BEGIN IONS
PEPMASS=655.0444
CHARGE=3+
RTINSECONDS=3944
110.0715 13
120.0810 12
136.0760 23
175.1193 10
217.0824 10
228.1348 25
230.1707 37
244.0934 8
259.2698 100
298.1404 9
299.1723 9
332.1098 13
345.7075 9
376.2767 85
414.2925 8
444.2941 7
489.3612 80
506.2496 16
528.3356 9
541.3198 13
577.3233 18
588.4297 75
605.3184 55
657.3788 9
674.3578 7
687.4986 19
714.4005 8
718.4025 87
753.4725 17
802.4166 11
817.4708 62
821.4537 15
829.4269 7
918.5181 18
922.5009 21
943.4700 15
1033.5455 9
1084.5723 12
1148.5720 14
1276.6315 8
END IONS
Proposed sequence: (tmt)-EM(ox)VIVTDDQVVIK(tmt), probability 99%
Chemical formula: C81[13C]8H153N17[15N]2O27S | Precursor mass error: +0.0 ppm | Share of listed intensity explained: 69% | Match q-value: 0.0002
Assignments: b4 = 718.4025 | y1 = 376.2767 | y2 = 489.3612 | y3 = 588.4297 | b5 = 817.4708 | b3 = 605.3184 | tag ion = 230.1707 | internal-QV = 228.1348 | y4 = 687.4986 | a3 = 577.3233 | b6 = 918.5181 | b5-CH4SO = 753.4725 | b2 = 506.2496 | b8 = 1148.5720 | internal-TDD = 332.1098 | b3-CH4SO = 541.3198 | b8-CH4SO = 1084.5723 | internal-TD = 217.0824 | b7 = 1033.5455 | b9 = 1276.6315 | internal-DQ = 244.0934
Probably mixed in: (tmt)-AINEDGNVTTFEAVVR, 3+, precursor 655.34. Ions: y1 = 175.1193 | b2 = 414.2925 | y4 = 444.2941 | b3 = 528.3356 | b4 = 657.3788 | y7 = 821.4537 | b6 = 829.4269 | y8 = 922.5009 | b7 = 943.4700

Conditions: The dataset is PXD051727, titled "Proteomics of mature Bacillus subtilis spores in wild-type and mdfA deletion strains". The biological material was derived from Bacillus subtilis PY79. Conditions of this sample: strain: PY79; material: mature spores; extract: high pH reversed-phase peptide fraction; fraction: 2. Proteolytic enzyme: trypsin. Data were collected on Orbitrap Fusion.